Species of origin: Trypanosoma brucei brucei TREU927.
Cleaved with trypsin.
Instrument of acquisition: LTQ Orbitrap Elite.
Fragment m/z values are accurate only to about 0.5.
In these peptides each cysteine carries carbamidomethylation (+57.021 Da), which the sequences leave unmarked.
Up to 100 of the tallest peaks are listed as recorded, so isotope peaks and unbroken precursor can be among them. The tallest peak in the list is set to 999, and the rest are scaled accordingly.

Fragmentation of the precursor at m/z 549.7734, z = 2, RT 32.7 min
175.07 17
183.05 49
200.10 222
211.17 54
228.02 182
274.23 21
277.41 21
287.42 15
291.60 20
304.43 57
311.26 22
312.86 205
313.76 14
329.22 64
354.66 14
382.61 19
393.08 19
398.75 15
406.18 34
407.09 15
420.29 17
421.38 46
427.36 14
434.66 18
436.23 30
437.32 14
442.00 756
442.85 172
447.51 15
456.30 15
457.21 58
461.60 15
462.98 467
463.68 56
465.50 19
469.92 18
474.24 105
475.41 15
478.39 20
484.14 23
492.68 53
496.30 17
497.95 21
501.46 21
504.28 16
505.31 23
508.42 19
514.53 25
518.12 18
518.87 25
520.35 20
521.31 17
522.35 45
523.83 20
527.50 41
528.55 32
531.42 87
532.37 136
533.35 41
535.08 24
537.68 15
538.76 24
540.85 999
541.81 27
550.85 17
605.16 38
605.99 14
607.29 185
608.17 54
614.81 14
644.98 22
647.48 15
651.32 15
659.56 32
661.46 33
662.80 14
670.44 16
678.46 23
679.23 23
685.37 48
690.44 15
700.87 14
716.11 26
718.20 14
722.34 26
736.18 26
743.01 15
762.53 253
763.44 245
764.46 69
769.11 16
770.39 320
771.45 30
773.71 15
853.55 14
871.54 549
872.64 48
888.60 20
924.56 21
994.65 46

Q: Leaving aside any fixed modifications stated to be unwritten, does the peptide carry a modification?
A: Yes. To be listed: oxidation on M6.

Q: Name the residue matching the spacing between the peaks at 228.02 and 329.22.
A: The gap amounts to 101.20; the matching residue is threonine (T) at residue mass 101.05.

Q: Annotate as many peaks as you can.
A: 274.23 = y2 +VR, 421.38 = y3 +M(ox), 607.29 = y4 +W, 770.39 = y5 +Y, 871.54 = y6 +T, 228.02 = b2 +NL, 329.22 = b3 +T, 678.46 = b5 +YW, 924.56 = b7 +M(ox)V, 211.17 = b2-NH3, 311.26 = b3-H2O, 474.24 = b4-H2O, 661.46 = b5-NH3, 200.10 = a2, 540.85 = precursor-H2O 2+, 475.41 = b4-H2O isotope, 608.17 = y4 isotope, 771.45 = y5 isotope, 872.64 = y6 isotope

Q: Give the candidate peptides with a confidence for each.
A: NLTYWM(ox)VR - almost certain, 99%